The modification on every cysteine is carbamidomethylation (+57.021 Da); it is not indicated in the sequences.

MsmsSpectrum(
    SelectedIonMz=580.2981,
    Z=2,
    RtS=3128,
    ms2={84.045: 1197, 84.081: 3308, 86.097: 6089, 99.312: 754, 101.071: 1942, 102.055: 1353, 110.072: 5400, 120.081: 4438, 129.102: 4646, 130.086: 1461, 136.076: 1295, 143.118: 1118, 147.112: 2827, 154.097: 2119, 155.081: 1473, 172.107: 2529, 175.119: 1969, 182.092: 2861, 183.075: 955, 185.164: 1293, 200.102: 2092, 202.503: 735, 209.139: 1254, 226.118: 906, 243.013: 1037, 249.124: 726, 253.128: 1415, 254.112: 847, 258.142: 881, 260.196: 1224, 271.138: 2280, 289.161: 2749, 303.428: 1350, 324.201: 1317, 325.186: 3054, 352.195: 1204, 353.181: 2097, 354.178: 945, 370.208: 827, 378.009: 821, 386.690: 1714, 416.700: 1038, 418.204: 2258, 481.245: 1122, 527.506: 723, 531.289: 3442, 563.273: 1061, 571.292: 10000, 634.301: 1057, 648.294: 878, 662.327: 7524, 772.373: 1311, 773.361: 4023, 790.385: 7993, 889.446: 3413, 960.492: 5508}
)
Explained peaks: y1+ +R = 175.12, y2+ +N = 289.16, y3+ +E = 418.20, y4+ +I = 531.29, y5+ +M = 662.33, y6+ +Q = 790.39, y7+ +V = 889.45, y8+ +A = 960.49, b2+ +QA = 200.10, b3+ +A = 271.14, b4+ +V = 370.21, y6-H2O+ = 772.37, y6-NH3+ = 773.36, y6-H2O++ = 386.69, b2-H2O+ = 182.09, b2-NH3+ = 183.08, b3-H2O+ = 253.13, b3-NH3+ = 254.11, b4-H2O+ = 352.20, b4-NH3+ = 353.18, b5-NH3+ = 481.25, a1+ = 101.07, a2+ = 172.11, precursor-H2O++ = 571.29, imm E-H2O = 84.05, imm L/I = 86.10, imm E = 102.06
Interpretation: QAAVQMIENR, confident
Modifications: none
Formula: C47H82N16O16S
Monoisotopic mass: 1158.5815 Da
Precursor error: +0.1 ppm
Explained intensity: 62%
Bonds covered: 8 of 9
Species: Bacillus atrophaeus
Precursor neutral mass: 1158.582 Da
Residues the ladder does not order: Q1-A2

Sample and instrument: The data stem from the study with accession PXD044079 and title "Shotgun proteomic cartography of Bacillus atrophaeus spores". The sample was sourced from Bacillus atrophaeus ATCC 9372. The sample: strain: ATCC 9372; material: spores; extract: SDS-PAGE single band, trypsin digest. The proteins were cleaved with trypsin. The data come from Q Exactive HF.